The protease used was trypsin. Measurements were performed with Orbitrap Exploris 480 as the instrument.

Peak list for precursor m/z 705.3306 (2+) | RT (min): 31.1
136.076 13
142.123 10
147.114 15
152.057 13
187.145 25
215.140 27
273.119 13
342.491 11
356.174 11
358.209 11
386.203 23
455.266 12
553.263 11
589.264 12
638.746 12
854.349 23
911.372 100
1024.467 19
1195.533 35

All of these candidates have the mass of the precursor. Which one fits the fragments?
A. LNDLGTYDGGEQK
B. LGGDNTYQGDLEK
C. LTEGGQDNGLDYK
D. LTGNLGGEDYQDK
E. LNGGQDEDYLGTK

LTGNLGGEDYQDK, option D.

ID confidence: 99%
Peak labels: y1 +K 147.114, y4 +YQD 553.263, y7 +GED 854.349, y8 +G 911.372, y9 +L 1024.467, y11 +GN 1195.533, b2 +LT 215.140, b4 +GN 386.203, y11-H2O++ 589.264, a2 187.145, a4 358.209, int TGN 273.119, imm. Y 136.076